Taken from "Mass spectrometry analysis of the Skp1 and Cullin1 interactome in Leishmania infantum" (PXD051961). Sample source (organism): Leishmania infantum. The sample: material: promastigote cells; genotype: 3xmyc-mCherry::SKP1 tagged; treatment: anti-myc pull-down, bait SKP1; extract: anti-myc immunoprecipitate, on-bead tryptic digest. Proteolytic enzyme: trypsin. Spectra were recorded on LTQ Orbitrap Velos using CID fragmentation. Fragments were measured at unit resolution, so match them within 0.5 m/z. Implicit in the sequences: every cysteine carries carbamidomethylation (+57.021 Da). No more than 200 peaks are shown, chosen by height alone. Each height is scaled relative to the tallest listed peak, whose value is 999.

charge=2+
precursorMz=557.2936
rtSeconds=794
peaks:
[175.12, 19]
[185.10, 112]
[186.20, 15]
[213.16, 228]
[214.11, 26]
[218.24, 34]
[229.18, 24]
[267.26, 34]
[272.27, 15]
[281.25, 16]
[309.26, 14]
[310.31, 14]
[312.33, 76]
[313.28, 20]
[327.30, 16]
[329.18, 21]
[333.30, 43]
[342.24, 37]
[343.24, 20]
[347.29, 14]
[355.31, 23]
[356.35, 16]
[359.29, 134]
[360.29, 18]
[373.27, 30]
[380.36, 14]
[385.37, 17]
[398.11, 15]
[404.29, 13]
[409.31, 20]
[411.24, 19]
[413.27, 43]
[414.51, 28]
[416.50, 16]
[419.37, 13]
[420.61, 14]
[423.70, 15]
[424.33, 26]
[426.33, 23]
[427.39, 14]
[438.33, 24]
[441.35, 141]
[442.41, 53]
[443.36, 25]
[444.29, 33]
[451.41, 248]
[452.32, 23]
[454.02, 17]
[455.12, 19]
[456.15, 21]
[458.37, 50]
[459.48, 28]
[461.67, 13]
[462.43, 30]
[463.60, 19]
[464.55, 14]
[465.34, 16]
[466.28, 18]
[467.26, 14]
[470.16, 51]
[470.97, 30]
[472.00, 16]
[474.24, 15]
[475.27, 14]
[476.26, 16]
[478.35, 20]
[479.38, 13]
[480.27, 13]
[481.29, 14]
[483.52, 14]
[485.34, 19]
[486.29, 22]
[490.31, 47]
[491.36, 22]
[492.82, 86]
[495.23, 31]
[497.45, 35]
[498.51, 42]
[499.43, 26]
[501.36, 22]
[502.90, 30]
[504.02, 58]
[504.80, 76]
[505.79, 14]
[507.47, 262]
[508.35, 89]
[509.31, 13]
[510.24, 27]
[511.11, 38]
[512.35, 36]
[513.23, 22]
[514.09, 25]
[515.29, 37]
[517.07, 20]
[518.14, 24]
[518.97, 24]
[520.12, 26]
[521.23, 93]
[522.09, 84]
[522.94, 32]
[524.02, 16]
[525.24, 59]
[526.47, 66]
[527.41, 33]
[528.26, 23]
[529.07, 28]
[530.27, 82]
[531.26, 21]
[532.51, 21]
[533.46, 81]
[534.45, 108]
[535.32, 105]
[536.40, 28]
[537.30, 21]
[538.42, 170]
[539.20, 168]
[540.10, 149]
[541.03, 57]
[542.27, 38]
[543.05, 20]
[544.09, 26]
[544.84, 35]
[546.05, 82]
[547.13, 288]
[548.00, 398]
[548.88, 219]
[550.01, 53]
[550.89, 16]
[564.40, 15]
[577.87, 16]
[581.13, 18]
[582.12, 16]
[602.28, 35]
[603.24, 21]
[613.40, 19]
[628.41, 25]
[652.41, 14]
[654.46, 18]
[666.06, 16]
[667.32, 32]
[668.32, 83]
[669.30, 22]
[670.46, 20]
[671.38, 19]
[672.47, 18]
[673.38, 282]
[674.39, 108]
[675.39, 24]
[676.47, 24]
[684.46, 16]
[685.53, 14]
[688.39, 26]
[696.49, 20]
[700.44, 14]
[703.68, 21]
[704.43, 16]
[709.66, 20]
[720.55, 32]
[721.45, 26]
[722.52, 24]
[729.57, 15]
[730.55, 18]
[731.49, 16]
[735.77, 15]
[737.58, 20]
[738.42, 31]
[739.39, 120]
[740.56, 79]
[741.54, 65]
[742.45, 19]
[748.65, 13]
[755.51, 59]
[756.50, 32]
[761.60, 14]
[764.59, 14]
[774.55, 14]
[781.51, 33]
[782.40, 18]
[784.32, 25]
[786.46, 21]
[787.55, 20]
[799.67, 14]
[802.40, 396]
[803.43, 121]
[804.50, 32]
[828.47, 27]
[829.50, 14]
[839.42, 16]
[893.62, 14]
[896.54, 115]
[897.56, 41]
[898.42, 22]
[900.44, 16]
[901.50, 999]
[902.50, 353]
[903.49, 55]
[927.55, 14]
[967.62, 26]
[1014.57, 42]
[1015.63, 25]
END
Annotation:
218.24: y2 +AK
333.30: y3 +D
673.38: y6 +NPE
802.40: y7 +E
901.50: y8 +V
451.41: y8++
1014.57: y9 +L
213.16: b2 +VL
312.33: b3 +V
441.35: b4 +E
781.51: b7 +NPE
896.54: b8 +D
967.62: b9 +A
444.29: y4-H2O
538.42: b5-NH3
185.10: a2
548.00: prec-H2O++
442.41: b4 13C
674.39: y6 13C
782.40: b7 13C
803.43: y7 13C
897.56: b8 13C
902.50: y8 13C
1015.63: y9 13C
Peptide call: VLVENPEDAK (99%)
Elemental formula: C48H80N12O18; Monoisotopic mass: 1112.5714 Da; Error: +1.2 ppm; Share of listed intensity explained: 40%; Bonds covered: 7 of 9; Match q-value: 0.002